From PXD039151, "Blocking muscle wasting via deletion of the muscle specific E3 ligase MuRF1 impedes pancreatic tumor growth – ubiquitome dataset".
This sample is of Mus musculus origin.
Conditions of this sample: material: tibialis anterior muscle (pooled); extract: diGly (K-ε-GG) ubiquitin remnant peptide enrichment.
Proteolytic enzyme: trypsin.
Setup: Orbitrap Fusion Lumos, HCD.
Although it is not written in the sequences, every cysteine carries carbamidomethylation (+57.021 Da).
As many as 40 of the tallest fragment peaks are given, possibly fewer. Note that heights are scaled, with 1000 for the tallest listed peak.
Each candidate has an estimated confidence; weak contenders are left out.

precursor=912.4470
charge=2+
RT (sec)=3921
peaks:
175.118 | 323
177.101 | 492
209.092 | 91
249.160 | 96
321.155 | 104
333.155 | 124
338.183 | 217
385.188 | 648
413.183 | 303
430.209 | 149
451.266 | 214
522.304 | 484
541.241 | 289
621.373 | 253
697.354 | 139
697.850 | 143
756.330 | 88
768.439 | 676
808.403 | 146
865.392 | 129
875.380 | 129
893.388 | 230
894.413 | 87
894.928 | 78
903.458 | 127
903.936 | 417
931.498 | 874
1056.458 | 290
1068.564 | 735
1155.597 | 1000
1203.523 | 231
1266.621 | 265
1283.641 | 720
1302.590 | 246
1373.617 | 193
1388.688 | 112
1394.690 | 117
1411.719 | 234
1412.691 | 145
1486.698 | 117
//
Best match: (-17.03)-QPGFQQSHYFVALYR (confident)
Precursor mass error: +0.2 ppm | Bonds covered: 12 of 14 | Source protein: SH3 and cysteine-rich domain-containing protein 3 (Stac3, Q8BZ71) | Position in protein: 239-253 | Species: Mus musculus | Residues whose order the peaks leave open: Q1-P2, G3-F4
Marked peaks:
y1: 175.118
b2: 209.092
y2-NH3: 321.155
GFQ internal: 333.155
y2: 338.183
a4: 385.188
b4: 413.183
PGFQ internal: 430.209
y3: 451.266
y4: 522.304
b5: 541.241
y5: 621.373
y11-H2O²⁺: 697.354
y11-NH3²⁺: 697.850
b7: 756.330
y6: 768.439
y13²⁺: 808.403
a8: 865.392
b8-H2O: 875.380
b8: 893.388
prec-NH3²⁺: 903.936
y7: 931.498
b9: 1056.458
y8: 1068.564
y9: 1155.597
b10: 1203.523
y10-NH3: 1266.621
y10: 1283.641
b11: 1302.590
b12: 1373.617
y11-NH3: 1394.690
y11: 1411.719
b13: 1486.698